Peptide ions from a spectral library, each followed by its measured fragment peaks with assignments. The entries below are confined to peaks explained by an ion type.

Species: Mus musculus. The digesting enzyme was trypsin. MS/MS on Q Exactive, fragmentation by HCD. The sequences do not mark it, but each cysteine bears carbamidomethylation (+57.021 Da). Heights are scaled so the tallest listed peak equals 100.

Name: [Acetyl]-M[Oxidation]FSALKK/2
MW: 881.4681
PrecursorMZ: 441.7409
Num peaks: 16
162.0582 15 a1
190.0531 100 b1
207.1127 5 internal FS-CO
217.0972 5 internal FS-H2O
235.1087 2 internal FS
242.1859 16 internal LK
275.2079 21 y2
288.1341 26 internal FSA-H2O
306.1443 19 internal FSA
360.1525 3 b3-CH4SO
388.2917 3 y3
419.2313 3 internal FSAL
431.1930 11 b4-CH4SO
459.3270 5 y4
546.3602 20 y5
693.4290 28 y6
ID confidence: 99%

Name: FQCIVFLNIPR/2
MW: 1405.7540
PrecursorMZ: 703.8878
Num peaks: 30
158.0919 4 y1-NH3
175.1188 34 y1
213.1581 5 internal IV
219.1491 4 internal VF-CO
228.1334 6 internal LN
233.1638 4 internal FL-CO
246.1270 58 internal CI-CO
247.1453 10 internal VF
255.1444 39 y2-NH3
259.1072 39 b2-NH3
261.1580 4 internal FL
272.1714 58 y2
274.1206 22 internal CI
276.1339 100 b2
289.0965 5 internal QC
360.2271 4 internal IVF
373.1887 22 internal CIV
375.2017 18 internal FLN
385.2558 4 y3
408.1714 6 a3
419.1388 5 b3-NH3
436.1654 43 b3
482.2711 5 y4-NH3
488.2845 6 internal FLNI
499.2987 23 y4
612.3830 33 y5
759.4505 77 y6
858.5197 90 y7
971.6058 47 y8
1131.6320 90 y9
ID confidence: 99%

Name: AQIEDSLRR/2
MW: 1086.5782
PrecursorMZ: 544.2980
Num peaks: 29
157.1090 2 y1-H2O
158.0926 3 y1-NH3
172.1081 3 a2
175.1190 72 y1
183.0765 39 b2-NH3
200.1029 100 b2
215.1392 3 internal IE-CO
225.1247 2 internal IE-H2O
243.1345 6 internal IE
266.1722 22 y4^2
313.1873 7 b3
323.6863 7 y5^2
357.2226 3 internal SLR
388.2070 2 y6^2
444.7492 10 y7^2
500.2658 2 y8-NH3^2
508.7745 2 y8^2
514.3134 13 y4-NH3
531.3359 16 y4
535.2913 2 precursor-H2O^2
628.3550 3 y5-H2O
629.3349 14 y5-NH3
646.3586 5 y5
758.3780 18 y6-NH3
775.4012 6 y6
870.4796 2 y7-H2O
871.4630 22 y7-NH3
888.4839 6 y7
913.4752 6 b8
ID confidence: 99%

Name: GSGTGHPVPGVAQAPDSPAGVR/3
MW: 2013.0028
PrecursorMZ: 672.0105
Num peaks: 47
155.0814 20 internal PG
157.0974 2 internal GV
169.0970 4 internal AP
169.1333 9 internal PV-CO
171.1129 4 internal VA
172.1078 18 internal AQ-CO
175.1189 17 y1
185.0922 9 internal SP
197.1289 3 internal PV
200.1028 31 internal AQ
213.0867 20 internal PD
226.1181 4 internal PAG
228.1341 1 internal GVA
254.1496 14 internal VPG
271.1401 3 internal AQA
300.1189 10 internal PDS
325.1873 13 internal PGVA
331.2098 3 y3
334.1885 2 internal HPV
399.7071 5 y8^2
402.2465 4 y4
453.2453 9 internal PGVAQ
469.2147 7 a6
479.1991 6 b6-H2O
482.2741 5 y5-NH3
497.2102 21 b6
499.2982 23 y5
524.2830 3 internal PGVAQA
568.3203 3 y6-H2O
586.3304 89 y6
594.2620 4 b7
665.3348 10 a8
675.3191 3 b8-H2O
693.3310 29 b8
701.3577 20 y7
780.3959 3 y8-H2O
798.4093 100 y8
847.4031 17 b10
869.4481 23 y9
946.4729 26 b11
980.4745 4 y10-NH3
997.5076 5 y10
1017.5088 15 b12
1068.5475 3 y11
1145.5760 4 b13
1188.6117 3 a14
1216.6100 3 b14
ID confidence: 99%

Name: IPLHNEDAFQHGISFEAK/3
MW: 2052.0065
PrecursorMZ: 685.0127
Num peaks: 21
183.1493 67 a2
200.1398 24 y2-H2O
201.1235 9 y2-NH3
211.1444 45 b2
218.1501 100 y2
240.1347 8 internal GIS-H2O
258.1432 6 internal GIS
329.1811 12 y3-H2O
347.1914 11 y3
348.2027 12 internal PLH
461.2883 6 b4
494.2667 7 y4
581.2919 8 y5
694.3776 8 y6
751.4003 64 y7
819.3907 7 b7
888.4612 13 y8
889.4606 13 y8 iso1
890.4363 9 b8
999.4901 7 y9-NH3
1037.5045 8 b9
ID confidence: 99%